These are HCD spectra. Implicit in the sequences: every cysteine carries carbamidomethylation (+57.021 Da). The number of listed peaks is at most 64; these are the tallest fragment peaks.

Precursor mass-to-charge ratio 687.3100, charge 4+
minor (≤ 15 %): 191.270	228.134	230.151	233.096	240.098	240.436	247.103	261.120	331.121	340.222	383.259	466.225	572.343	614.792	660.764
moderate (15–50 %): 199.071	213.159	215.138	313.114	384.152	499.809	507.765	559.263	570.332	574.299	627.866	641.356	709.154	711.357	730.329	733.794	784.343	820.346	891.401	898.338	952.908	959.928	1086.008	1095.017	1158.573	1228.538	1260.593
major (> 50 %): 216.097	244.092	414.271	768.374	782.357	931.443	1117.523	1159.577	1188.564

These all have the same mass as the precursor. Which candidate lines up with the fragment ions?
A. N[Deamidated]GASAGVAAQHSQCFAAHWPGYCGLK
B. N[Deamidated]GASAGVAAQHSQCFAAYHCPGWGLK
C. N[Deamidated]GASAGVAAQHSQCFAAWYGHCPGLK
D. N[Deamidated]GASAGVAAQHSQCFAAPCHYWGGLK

Best fit: C
Matches among the b and y ions: 9 for A, 9 for B, 15 for C and 9 for D.

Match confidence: very high
Peak identities:
- 216.097: a3
- 228.134: internal-AGV
- 244.092: b3
- 313.114: b4-H2O
- 331.121: b4
- 384.152: b5-H2O
- 414.271: y4
- 466.225: y8^2
- 559.263: y9^2
- 574.299: y5
- 711.357: y6
- 730.329: y19^3
- 768.374: y7
- 782.357: y21^3
- 891.401: y15^2
- 931.443: y8
- 959.928: y16^2
- 1117.523: y9
- 1188.564: y10